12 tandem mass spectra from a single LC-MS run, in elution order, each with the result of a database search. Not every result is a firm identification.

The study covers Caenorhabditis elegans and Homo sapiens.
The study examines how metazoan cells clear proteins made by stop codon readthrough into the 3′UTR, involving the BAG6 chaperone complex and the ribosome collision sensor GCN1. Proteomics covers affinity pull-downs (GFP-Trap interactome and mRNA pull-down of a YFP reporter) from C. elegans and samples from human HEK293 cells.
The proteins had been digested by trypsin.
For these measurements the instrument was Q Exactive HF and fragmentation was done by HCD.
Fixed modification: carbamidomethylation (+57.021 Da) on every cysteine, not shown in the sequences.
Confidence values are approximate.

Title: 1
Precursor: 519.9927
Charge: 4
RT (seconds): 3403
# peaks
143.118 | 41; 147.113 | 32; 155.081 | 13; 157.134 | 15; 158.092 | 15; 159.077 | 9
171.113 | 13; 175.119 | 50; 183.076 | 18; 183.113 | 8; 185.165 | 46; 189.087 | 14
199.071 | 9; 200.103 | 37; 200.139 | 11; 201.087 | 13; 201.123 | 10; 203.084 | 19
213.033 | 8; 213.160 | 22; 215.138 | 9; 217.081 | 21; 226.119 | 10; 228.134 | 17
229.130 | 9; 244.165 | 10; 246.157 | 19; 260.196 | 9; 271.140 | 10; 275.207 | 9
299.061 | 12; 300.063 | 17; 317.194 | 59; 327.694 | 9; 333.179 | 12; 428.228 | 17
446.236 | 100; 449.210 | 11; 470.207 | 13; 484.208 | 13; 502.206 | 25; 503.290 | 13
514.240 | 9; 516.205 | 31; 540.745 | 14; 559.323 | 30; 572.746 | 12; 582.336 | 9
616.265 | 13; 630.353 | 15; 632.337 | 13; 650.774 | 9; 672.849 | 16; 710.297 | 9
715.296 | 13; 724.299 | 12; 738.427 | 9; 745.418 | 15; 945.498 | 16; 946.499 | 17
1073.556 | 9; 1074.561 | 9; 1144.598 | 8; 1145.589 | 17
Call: MM[+15.9949]SNEREHLSSEALEAAR (confidence 0.55) / M[+15.9949]MSNEREHLSSEALEAAR (confidence 0.40) / MMSNEREH[+15.9949]LSSEALEAAR (confidence 0.05)
Organism: Caenorhabditis elegans
Precursor neutral mass: 2075.942 Da
Identified fragments for the first candidate: 158.092 y1-NH3 | 175.119 y1 | 229.130 y2-NH3 | 246.157 y2 | 317.194 y3 | 428.228 y4-H2O | 446.236 y4 | 516.205 b8(2+) | 559.323 y5 | 572.746 b9(2+) | 616.265 b10(2+) | 630.353 y6 | 650.774 b11-H2O(2+) | 715.296 b12-H2O(2+) | 724.299 b12(2+)

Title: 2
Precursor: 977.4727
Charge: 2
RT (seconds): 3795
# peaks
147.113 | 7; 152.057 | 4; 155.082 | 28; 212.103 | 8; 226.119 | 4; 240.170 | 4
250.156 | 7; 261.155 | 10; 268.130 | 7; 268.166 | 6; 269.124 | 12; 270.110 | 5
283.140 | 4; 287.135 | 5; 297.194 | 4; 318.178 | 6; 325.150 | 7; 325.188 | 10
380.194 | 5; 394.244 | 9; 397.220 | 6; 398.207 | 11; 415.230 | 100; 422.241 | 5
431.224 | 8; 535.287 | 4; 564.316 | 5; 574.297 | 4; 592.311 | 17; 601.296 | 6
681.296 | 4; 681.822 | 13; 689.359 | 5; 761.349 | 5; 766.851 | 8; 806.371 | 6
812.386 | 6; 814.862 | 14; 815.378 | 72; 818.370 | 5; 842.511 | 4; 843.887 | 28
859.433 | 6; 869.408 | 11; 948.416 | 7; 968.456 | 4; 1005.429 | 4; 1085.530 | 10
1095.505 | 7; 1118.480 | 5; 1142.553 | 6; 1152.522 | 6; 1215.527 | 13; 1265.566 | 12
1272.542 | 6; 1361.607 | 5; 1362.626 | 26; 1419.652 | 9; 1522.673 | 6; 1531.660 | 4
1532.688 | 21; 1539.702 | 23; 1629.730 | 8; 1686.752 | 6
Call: GPLGPP[+15.9949]GPP[+15.9949]GPEGPNGEPGNK (confidence 0.90)
Modified residues: oxidation on P6 and oxidation on P9
Organism: Caenorhabditis elegans
Precursor neutral mass: 1952.931 Da
Identified fragments: 147.113 y1 | 155.082 b2 | 212.103 internal PN | 240.170 a3 | 250.156 b3-H2O | 261.155 y2 | 268.130 internal GPP[+15.9949] | 268.166 b3 | 269.124 internal GPN | 297.194 a4 | 318.178 y3 | 325.150 internal GPP[+15.9949]G | 325.188 b4 | 394.244 a5 | 397.220 y4-H2O | 398.207 y4-NH3 | 415.230 y4 | 422.241 b5 | 535.287 b6 | 564.316 a7 | 574.297 b7-H2O | 592.311 b7 | 601.296 y6 | 681.822 y14(2+) | 689.359 b8 | 766.851 y16(2+) | 806.371 y17-H2O(2+) | 812.386 y8 | 815.378 y17(2+) | 843.887 y18(2+) | 859.433 b10 | 869.408 y9 | 968.456 p-H2O(2+) | 1085.530 b12 | 1095.505 y11 | 1142.553 b13 | 1152.522 y12 | 1265.566 y13 | 1362.626 y14 | 1419.652 y15 | 1522.673 b17-NH3 | 1532.688 y16 | 1539.702 b17 | 1629.730 y17 | 1686.752 y18

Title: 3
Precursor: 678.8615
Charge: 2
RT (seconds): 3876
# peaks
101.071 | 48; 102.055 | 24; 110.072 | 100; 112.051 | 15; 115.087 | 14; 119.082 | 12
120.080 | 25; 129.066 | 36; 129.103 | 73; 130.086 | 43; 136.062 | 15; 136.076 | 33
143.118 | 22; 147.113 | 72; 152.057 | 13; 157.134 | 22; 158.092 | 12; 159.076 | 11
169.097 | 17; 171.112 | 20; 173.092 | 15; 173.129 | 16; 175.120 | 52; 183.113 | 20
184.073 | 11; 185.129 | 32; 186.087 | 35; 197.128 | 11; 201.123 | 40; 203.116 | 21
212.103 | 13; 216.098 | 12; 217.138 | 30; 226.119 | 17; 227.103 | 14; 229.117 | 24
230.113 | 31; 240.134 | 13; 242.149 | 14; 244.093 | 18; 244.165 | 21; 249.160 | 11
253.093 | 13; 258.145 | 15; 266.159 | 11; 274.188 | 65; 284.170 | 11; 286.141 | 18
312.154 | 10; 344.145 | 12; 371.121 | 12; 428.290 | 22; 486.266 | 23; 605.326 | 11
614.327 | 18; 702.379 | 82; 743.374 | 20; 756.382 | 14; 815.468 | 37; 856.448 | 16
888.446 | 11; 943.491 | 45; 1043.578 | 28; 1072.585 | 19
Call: GAGQN[+0.9840]IIPASTGAAK (confidence 0.98)
Modified residues: deamidation on N5
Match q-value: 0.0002
Precursor neutral mass: 1355.708 Da
Identified fragments: 101.071 a2 | 129.066 b2 | 129.103 y1-H2O | 130.086 y1-NH3 | 147.113 y1 | 158.092 a3 | 186.087 b3 | 201.123 y2-NH3 | 212.103 internal TGA-H2O | 230.113 internal TGA | 605.326 y7 | 702.379 y8 | 815.468 y9 | 1043.578 y11

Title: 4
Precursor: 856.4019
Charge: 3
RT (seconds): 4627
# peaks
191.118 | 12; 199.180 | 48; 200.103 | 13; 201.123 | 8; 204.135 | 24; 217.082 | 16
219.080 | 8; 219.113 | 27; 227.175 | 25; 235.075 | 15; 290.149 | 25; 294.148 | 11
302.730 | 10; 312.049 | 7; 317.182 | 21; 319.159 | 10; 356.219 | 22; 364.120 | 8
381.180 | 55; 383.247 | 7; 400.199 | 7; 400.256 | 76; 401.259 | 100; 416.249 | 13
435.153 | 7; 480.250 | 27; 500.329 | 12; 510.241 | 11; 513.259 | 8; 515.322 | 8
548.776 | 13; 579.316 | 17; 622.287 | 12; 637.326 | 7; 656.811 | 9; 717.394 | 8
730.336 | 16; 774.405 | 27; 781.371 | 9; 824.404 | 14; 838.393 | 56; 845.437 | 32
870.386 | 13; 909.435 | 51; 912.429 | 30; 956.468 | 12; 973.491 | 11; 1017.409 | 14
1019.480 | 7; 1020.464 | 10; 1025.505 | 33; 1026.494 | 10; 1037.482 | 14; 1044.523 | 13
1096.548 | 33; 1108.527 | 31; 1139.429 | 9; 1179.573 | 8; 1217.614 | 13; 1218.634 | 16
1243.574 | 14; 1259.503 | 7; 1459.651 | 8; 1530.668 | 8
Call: LISGEHMGALAM[+31.9898]SEAQAGSDVVSM[+15.9949]K (confidence 0.65) / LISGEHM[+31.9898]GALAMSEAQAGSDVVSM[+15.9949]K (confidence 0.25)
Organism: Caenorhabditis elegans
Precursor neutral mass: 2566.184 Da
Identified fragments for the first candidate: 199.180 a2 | 227.175 b2 | 294.148 y2 | 317.182 y3-CH4SO | 381.180 y3 | 416.249 y4-CH4SO | 480.250 y4 | 510.241 y10-H2O(2+) | 579.316 y5 | 622.287 b12(2+) | 637.326 b6 | 656.811 b13-H2O(2+) | 730.336 b14(2+) | 781.371 y7 | 838.393 y8 | 845.437 y9-CH4SO | 909.435 y9 | 973.491 y10-CH4SO | 1019.480 y10-H2O | 1020.464 y10-NH3 | 1037.482 y10 | 1044.523 y11-CH4SO | 1108.527 y11 | 1243.574 b12 | 1459.651 b14 | 1530.668 b15

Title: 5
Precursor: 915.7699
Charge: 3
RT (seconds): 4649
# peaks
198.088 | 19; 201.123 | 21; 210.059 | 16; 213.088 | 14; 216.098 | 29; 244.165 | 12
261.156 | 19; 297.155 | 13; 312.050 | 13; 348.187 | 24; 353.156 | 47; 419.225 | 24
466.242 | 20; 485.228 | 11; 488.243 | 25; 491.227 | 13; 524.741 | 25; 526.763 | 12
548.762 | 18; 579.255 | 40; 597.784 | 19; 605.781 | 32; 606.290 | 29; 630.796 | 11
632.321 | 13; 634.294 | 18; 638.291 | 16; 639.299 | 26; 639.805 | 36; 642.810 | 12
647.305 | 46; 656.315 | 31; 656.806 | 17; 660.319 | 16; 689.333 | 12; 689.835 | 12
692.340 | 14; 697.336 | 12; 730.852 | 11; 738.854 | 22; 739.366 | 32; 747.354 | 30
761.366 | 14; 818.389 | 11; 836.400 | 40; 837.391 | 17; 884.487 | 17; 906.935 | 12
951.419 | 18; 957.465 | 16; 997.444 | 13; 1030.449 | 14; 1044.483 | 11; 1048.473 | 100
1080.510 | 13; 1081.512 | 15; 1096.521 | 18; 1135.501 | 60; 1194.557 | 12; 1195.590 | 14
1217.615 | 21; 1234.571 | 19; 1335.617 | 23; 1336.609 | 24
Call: unassigned
Precursor neutral mass: 2744.288 Da

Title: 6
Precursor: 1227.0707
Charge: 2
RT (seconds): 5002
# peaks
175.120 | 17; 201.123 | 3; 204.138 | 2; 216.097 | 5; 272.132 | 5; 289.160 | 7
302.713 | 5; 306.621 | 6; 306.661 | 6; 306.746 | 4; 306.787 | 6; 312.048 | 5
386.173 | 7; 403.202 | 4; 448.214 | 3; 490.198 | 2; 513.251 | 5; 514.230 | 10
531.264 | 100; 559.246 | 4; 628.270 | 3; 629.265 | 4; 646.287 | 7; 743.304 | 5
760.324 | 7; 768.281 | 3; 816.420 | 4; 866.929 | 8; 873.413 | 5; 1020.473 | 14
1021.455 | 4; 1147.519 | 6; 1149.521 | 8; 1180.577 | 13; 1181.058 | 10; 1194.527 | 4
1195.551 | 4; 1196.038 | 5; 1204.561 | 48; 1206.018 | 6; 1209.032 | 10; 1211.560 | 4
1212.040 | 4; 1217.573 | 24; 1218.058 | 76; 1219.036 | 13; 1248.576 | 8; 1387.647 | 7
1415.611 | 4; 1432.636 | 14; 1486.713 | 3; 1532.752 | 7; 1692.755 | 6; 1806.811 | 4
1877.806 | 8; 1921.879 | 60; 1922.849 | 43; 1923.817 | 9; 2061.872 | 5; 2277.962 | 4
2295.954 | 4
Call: TGSQGQCTQ[+0.9840]VRVEFINDQNNR via the M+1 peak (confidence 0.30) / TGSQGQ[+0.9840]CTQVRVEFINDQNNR via the M+1 peak (confidence 0.30) / TGSQ[+0.9840]GQCTQVRVEFINDQNNR via the M+1 peak (confidence 0.25)
Organism: Caenorhabditis elegans
Precursor neutral mass: 2452.127 Da (M+1 peak)
Identified fragments for the first candidate: 175.120 y1 | 216.097 internal SQ | 272.132 y2-NH3 | 289.160 y2 | 386.173 y3-NH3 | 403.202 y3 | 490.198 internal CTQ[+0.9840]V | 513.251 y4-H2O | 514.230 y4-NH3 | 531.264 y4 | 559.246 b6 | 628.270 y5-H2O | 629.265 y5-NH3 | 646.287 y5 | 743.304 y6-NH3 | 760.324 y6 | 873.413 y7 | 1020.473 y8 | 1147.519 y19(2+) | 1149.521 y9 | 1204.561 b11 | 1217.573 p-H2O(2+) | 1218.058 p-NH3(2+) | 1248.576 y10 | 1387.647 y11-NH3 | 1415.611 b13-NH3 | 1432.636 b13 | 1486.713 y12-NH3 | 1806.811 b16 | 1921.879 b17 | 2277.962 b20

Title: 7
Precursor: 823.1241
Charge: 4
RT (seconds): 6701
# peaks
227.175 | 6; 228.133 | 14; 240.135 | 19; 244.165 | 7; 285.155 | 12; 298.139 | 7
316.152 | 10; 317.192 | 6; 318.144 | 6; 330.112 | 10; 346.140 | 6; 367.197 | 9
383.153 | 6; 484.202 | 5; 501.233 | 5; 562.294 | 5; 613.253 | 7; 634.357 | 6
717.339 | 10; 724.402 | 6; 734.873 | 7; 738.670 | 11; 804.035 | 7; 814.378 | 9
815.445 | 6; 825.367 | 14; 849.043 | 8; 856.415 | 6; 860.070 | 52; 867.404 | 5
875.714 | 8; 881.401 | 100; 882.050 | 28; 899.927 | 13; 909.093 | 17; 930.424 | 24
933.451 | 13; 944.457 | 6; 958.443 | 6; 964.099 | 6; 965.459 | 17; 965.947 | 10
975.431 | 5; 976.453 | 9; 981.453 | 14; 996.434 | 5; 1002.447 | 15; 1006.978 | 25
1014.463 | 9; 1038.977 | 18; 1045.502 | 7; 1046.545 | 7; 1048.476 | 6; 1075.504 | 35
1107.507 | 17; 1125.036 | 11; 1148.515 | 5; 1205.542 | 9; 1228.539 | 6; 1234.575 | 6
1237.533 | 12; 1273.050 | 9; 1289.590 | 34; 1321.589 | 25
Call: unassigned
Precursor neutral mass: 3288.467 Da

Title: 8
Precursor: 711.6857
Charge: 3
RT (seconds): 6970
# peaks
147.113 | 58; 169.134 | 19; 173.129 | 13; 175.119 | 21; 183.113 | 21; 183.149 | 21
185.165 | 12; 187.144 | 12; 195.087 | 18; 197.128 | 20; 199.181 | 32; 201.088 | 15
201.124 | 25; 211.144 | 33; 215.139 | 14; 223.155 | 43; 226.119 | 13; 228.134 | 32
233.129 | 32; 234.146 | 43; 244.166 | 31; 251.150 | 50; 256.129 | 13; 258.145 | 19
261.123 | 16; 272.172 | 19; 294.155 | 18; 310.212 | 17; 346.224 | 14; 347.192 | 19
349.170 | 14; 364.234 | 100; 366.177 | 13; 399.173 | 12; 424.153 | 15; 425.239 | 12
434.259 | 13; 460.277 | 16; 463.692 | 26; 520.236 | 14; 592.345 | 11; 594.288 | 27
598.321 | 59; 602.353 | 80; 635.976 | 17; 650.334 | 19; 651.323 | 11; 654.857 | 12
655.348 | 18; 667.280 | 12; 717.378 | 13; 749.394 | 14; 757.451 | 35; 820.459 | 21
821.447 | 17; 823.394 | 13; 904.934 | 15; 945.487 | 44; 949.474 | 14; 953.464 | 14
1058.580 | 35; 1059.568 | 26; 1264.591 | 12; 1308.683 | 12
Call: INPYM[+31.9898]SSPCHIEVILAEK (confidence 0.40) / other (confidence 0.60)
Precursor neutral mass: 2132.035 Da
Identified fragments: 147.113 y1 | 228.134 b2 | 258.145 y2-H2O | 347.192 y3 | 460.277 y4 | 635.976 y16(3+) | 654.857 y11(2+) | 823.394 y14(2+) | 904.934 y15(2+) | 953.464 y16(2+) | 1308.683 y11

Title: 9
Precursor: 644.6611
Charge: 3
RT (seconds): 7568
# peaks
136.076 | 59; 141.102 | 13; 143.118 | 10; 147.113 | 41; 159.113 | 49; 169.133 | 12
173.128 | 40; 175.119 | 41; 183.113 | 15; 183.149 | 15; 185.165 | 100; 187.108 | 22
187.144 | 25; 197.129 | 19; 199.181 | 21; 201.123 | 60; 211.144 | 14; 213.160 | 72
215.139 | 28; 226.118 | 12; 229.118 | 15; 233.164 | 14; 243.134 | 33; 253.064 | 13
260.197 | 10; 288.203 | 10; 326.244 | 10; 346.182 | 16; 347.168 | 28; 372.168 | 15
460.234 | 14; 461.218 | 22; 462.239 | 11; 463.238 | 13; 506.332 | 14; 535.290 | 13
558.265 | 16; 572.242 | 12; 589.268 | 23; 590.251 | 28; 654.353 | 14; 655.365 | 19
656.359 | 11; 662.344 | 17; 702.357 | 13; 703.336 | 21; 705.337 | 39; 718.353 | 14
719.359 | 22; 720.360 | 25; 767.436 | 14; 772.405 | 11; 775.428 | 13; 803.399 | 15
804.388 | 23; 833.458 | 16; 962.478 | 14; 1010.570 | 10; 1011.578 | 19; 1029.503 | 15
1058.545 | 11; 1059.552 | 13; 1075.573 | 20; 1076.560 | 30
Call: SVYAHFPINVTLQ[+0.9840]DGNR (confidence 0.40) / SVYAHFPINVTLQDGN[+0.9840]R (confidence 0.30) / SVYAHFPIN[+0.9840]VTLQDGNR (confidence 0.25)
Organism: Caenorhabditis elegans
Precursor neutral mass: 1930.961 Da
Identified fragments for the first candidate: 136.076 imm(Y) | 159.113 a2 | 175.119 y1 | 187.108 b2 | 346.182 y3 | 372.168 internal YAH | 461.218 y4 | 558.265 b5 | 572.242 y5-H2O | 590.251 y5 | 703.336 y6 | 705.337 b6 | 804.388 y7 | 1029.503 b9

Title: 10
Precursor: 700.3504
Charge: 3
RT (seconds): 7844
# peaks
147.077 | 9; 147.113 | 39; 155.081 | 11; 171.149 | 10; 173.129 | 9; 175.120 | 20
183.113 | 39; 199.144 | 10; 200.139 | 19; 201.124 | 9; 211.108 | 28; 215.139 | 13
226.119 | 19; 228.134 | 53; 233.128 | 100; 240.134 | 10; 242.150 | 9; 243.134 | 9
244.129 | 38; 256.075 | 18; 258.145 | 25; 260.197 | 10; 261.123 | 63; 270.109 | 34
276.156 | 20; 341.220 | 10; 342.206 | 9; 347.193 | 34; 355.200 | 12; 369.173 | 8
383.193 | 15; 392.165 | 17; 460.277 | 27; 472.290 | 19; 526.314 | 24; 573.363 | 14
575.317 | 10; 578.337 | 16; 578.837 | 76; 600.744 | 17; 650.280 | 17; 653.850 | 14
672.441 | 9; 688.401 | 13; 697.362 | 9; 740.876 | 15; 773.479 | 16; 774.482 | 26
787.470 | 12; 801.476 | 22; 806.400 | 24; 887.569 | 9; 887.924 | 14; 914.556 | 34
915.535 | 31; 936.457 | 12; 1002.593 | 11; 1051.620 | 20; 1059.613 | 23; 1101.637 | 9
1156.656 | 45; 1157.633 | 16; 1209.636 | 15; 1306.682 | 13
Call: INPYMS[-18.0106]SP[+15.9949]CHIEVILAEK (confidence 0.45) / INPYM[+15.9949]S[-18.0106]SPCHIEVILAEK (confidence 0.20) / INPYM[+15.9949]SS[-18.0106]PCHIEVILAEK (confidence 0.20)
Organism: Caenorhabditis elegans
Precursor neutral mass: 2098.029 Da
Identified fragments for the first candidate: 147.113 y1 | 200.139 a2 | 211.108 b2-NH3 | 228.134 b2 | 258.145 y2-H2O | 270.109 internal S[-18.0106]SP[+15.9949] | 276.156 y2 | 342.206 internal IEV | 347.193 y3 | 392.165 internal PYM | 460.277 y4 | 526.314 y9(2+) | 573.363 y5 | 653.850 y11-H2O(2+) | 697.362 y12-H2O(2+) | 740.876 y13(2+) | 801.476 y7 | 806.400 y14(2+) | 887.924 y15(2+) | 914.556 y8 | 936.457 y16(2+) | 1051.620 y9 | 1306.682 y11-H2O

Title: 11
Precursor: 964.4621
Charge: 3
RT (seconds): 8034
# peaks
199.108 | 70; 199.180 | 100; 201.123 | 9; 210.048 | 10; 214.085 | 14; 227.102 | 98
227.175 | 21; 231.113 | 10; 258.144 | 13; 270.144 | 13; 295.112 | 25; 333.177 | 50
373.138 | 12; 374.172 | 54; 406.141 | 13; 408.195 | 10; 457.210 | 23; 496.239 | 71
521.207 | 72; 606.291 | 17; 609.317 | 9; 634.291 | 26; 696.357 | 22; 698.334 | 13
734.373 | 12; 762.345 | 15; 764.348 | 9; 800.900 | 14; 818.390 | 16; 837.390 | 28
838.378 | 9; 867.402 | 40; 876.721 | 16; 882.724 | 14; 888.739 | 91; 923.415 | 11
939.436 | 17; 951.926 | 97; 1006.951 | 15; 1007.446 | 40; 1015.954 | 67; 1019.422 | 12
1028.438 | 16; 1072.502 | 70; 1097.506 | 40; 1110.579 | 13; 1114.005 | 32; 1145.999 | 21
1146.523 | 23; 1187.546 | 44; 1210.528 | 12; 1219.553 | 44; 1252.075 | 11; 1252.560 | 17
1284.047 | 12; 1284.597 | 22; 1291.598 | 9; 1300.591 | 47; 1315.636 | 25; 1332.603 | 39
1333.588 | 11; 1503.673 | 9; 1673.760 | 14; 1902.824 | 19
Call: IIPEFM[+15.9949]IQGGDFTRGN[+0.9840]GTGGESIYGEK via the M+1 peak (confidence 0.90)
Modified residues: oxidation on M6 and deamidation on N16
Organism: Caenorhabditis elegans
Precursor neutral mass: 2890.364 Da (M+1 peak)
Identified fragments: 199.108 internal PE-CO | 199.180 a2 | 201.123 internal SI | 227.102 internal PE | 227.175 b2 | 258.144 y2-H2O | 295.112 internal FM[+15.9949] | 333.177 y3 | 374.172 internal PEF | 408.195 internal FM[+15.9949]I | 496.239 y4 | 521.207 internal PEFM[+15.9949] | 609.317 y5 | 634.291 internal PEFM[+15.9949]I | 696.357 y6 | 762.345 internal PEFM[+15.9949]IQ | 837.390 y16(2+) | 888.739 y25(3+) | 923.415 y18(2+) | 939.436 y9 | 951.926 y19(2+) | 1006.951 y20-H2O(2+) | 1007.446 y20-NH3(2+) | 1015.954 y20(2+) | 1072.502 y21(2+) | 1097.506 y11 | 1145.999 y22(2+) | 1187.546 y23-CH4SO(2+) | 1210.528 y23-H2O(2+) | 1219.553 y23(2+) | 1252.075 y24-CH4SO(2+) | 1284.047 y24(2+) | 1300.591 y25-CH4SO(2+) | 1332.603 y25(2+) | 1673.760 y16 | 1902.824 y19

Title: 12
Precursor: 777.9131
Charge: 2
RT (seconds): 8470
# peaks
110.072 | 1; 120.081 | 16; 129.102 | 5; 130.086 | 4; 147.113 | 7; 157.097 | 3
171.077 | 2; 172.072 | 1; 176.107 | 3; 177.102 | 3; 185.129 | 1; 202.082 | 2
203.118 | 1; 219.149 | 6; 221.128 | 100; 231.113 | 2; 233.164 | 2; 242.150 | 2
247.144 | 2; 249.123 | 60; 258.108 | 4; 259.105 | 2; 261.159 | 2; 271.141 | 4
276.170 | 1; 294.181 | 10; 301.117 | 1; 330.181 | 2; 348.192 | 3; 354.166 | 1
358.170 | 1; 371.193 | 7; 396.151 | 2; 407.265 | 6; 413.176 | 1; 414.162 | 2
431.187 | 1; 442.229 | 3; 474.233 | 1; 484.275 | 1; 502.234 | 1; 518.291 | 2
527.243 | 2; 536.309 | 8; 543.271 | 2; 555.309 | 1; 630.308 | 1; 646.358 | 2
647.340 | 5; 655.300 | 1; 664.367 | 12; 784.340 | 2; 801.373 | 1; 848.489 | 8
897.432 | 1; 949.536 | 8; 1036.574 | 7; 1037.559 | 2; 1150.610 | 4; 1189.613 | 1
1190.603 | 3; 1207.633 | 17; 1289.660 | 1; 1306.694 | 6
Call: TFVGNSTAIQELFK (confidence 0.99)
Modified residues: none
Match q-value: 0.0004
Precursor neutral mass: 1553.812 Da
Termini: one end was not made by the enzyme
Identified fragments: 120.081 imm(F) | 129.102 y1-H2O | 130.086 y1-NH3 | 147.113 y1 | 157.097 internal VG | 172.072 internal GN | 185.129 internal AI | 202.082 internal NS | 219.149 internal FV-CO | 221.128 a2 | 231.113 b2-H2O | 233.164 internal LF-CO | 242.150 internal IQ | 247.144 internal FV | 249.123 b2 | 258.108 internal QE | 259.105 internal GNS | 261.159 internal LF | 271.141 internal VGN | 276.170 y2-H2O | 294.181 y2 | 330.181 b3-H2O | 348.192 b3 | 358.170 internal VGNS | 371.193 internal IQE | 407.265 y3 | 442.229 internal AIQE | 484.275 internal IQEL | 502.234 b5-NH3 | 536.309 y4 | 646.358 y5-H2O | 647.340 y5-NH3 | 664.367 y5 | 848.489 y7 | 949.536 y8 | 1036.574 y9 | 1150.610 y10 | 1189.613 y11-H2O | 1190.603 y11-NH3 | 1207.633 y11 | 1306.694 y12